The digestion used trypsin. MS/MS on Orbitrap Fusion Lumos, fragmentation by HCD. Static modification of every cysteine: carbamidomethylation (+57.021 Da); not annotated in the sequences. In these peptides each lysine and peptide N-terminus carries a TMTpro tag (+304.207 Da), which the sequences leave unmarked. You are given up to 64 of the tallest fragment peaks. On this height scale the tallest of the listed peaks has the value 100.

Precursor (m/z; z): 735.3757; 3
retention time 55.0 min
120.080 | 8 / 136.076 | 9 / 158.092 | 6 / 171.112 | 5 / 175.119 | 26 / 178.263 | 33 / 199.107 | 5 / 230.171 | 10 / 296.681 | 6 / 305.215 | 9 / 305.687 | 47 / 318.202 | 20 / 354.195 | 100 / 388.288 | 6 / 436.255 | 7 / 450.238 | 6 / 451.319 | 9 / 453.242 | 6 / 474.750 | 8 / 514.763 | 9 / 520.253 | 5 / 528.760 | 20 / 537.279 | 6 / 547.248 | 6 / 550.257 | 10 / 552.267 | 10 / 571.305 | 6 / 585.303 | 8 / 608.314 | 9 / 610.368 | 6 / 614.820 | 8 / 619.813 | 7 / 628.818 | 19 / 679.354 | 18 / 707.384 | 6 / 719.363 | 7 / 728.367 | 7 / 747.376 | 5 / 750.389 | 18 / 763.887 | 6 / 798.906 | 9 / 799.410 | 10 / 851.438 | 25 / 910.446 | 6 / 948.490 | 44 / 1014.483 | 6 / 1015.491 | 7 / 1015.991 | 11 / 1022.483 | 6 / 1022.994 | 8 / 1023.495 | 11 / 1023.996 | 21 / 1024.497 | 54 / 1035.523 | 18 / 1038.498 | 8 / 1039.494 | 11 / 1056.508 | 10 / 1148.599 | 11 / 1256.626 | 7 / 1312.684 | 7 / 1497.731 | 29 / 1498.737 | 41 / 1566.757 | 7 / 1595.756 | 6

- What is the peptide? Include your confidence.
  1. MRN[+0.9840]GYELSPTAAANFTR: 0.99

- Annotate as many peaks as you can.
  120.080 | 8 [immonium F] / 136.076 | 9 [immonium Y] / 158.092 | 6 [y1-17] / 171.112 | 5 [int PT-28] / 175.119 | 26 [y1] / 178.263 | 33 [none] / 199.107 | 5 [int PT] / 230.171 | 10 [none] / 296.681 | 6 [b2^2] / 305.215 | 9 [intact tag] / 305.687 | 47 [none] / 318.202 | 20 [none] / 354.195 | 100 [b3^2] / 388.288 | 6 [none] / 436.255 | 7 [b1] / 450.238 | 6 [none] / 451.319 | 9 [none] / 453.242 | 6 [none] / 474.750 | 8 [y9^2] / 514.763 | 9 [none] / 520.253 | 5 [y4-17] / 528.760 | 20 [b6^2] / 537.279 | 6 [y4] / 547.248 | 6 [none] / 550.257 | 10 [none] / 552.267 | 10 [none] / 571.305 | 6 [none] / 585.303 | 8 [b7^2] / 608.314 | 9 [y5] / 610.368 | 6 [none] / 614.820 | 8 [none] / 619.813 | 7 [b8-18^2] / 628.818 | 19 [b8^2] / 679.354 | 18 [y6] / 707.384 | 6 [b3] / 719.363 | 7 [none] / 728.367 | 7 [none] / 747.376 | 5 [b4-17] / 750.389 | 18 [y7] / 763.887 | 6 [none] / 798.906 | 9 [b12^2] / 799.410 | 10 [b12^2 isotope] / 851.438 | 25 [y8] / 910.446 | 6 [b5-17] / 948.490 | 44 [y9] / 1014.483 | 6 [none] / 1015.491 | 7 [none] / 1015.991 | 11 [none] / 1022.483 | 6 [none] / 1022.994 | 8 [none] / 1023.495 | 11 [none] / 1023.996 | 21 [none] / 1024.497 | 54 [none] / 1035.523 | 18 [y10] / 1038.498 | 8 [b6-18] / 1039.494 | 11 [b6-17] / 1056.508 | 10 [b6] / 1148.599 | 11 [y11] / 1256.626 | 7 [b8] / 1312.684 | 7 [none] / 1497.731 | 29 [y14] / 1498.737 | 41 [y14 isotope] / 1566.757 | 7 [none] / 1595.756 | 6 [none]

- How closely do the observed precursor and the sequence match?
  The calculated m/z comes out at 735.3745, for an error of +1.6 ppm.

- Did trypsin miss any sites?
  The number of missed sites is 1: after R2.